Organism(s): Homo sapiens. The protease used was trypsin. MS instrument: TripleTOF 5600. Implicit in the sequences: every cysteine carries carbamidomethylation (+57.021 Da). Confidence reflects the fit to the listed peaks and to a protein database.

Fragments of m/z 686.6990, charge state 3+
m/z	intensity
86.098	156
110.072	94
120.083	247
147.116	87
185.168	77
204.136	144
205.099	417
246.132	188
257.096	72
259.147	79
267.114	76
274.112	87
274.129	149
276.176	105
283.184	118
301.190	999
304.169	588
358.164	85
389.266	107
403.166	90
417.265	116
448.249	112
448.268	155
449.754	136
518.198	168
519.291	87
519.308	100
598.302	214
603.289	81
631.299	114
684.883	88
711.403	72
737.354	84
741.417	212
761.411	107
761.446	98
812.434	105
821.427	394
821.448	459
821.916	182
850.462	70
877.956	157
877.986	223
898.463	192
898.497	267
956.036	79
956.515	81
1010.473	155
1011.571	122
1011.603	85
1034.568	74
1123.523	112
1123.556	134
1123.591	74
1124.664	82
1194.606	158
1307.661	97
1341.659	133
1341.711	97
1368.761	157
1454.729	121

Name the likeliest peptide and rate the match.
1. FGVICLEDLIHEIAFPGK	0.99

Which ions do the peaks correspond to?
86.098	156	imm(L/I)
110.072	94	imm(H)
120.083	247	imm(F)
147.116	87	y1
185.168	77	?
204.136	144	y2
205.099	417	b2
246.132	188	?
257.096	72	?
259.147	79	?
267.114	76	?
274.112	87	?
274.129	149	?
276.176	105	a3
283.184	118	?
301.190	999	y3
304.169	588	b3
358.164	85	internal LED
389.266	107	?
403.166	90	internal CLE
417.265	116	?
448.249	112	y4
448.268	155	?
449.754	136	y8++
518.198	168	internal CLED
519.291	87	y5
519.308	100	?
598.302	214	?
603.289	81	?
631.299	114	?
684.883	88	?
711.403	72	?
737.354	84	?
741.417	212	y13++
761.411	107	y7
761.446	98	?
812.434	105	y14-H2O++
821.427	394	y14++
821.448	459	?
821.916	182	?
850.462	70	?
877.956	157	y15++
877.986	223	?
898.463	192	y8
898.497	267	?
956.036	79	?
956.515	81	b17++
1010.473	155	?
1011.571	122	y9
1011.603	85	?
1034.568	74	?
1123.523	112	?
1123.556	134	?
1123.591	74	?
1124.664	82	y10
1194.606	158	?
1307.661	97	?
1341.659	133	?
1341.711	97	?
1368.761	157	?
1454.729	121	?

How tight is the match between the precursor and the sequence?
The error is +4.7 ppm, given a calculated m/z of 686.6958.

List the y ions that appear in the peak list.
y1, y2, y3, y4, y5, y7, y8, y9, y10, y13, y14 and y15.

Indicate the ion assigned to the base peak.
That peak, m/z 301.190, is y3: the last 3 residues (PGK), charge 1+.

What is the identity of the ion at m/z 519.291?
The annotation at m/z 519.291 is y5, which stands for the last 5 residues (AFPGK), charge 1+.